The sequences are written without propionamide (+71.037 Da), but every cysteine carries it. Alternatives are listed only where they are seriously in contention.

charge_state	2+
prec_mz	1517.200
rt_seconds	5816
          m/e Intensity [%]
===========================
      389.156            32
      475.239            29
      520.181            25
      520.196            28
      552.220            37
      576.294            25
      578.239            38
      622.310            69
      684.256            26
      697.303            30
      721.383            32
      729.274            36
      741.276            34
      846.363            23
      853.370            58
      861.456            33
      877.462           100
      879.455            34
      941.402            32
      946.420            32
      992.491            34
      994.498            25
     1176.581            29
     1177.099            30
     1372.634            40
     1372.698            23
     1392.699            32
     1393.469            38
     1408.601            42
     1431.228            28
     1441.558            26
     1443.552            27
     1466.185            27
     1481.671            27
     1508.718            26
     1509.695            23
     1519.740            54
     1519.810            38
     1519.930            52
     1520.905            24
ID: CDVMYGIEDTQDTVSLTVDGVVFHYR - 0.90
Modified residues: only the fixed ones; Formula: C132H201N33O45S2; Theoretical neutral mass: 3032.3896 Da; Share of listed intensity explained: 31%; Bond coverage: 9 of 25; Species: Homo sapiens; Stretches of unproven order: C1-V3, Y5-I7, E8-D12, T13-V18, G20-V21, H24-R26
Ion assignments: 877.462 [y7] | 622.310 [y4] | 853.370 [b7] | 992.491 [y8] | 389.156 [b3] | 721.383 [y5] | 475.239 [y3] | 520.196 [b4] | 1508.718 [prec-NH3^2] | 1441.558 [b12]

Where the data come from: The sample derives from Homo sapiens. Pathological Tau was isolated from post-mortem brains of people with different tauopathies (Alzheimer disease, familial AD, chronic traumatic encephalopathy, corticobasal degeneration, Pick's disease, progressive supranuclear palsy, dementia with Lewy bodies) and healthy controls to map disease-specific post-translational modifications. This subset holds data-dependent acquisition runs of sarkosyl-insoluble Tau fractions from Alzheimer disease and chronic traumatic encephalopathy cases. The proteins were cleaved with trypsin. Instrument = timsTOF Pro.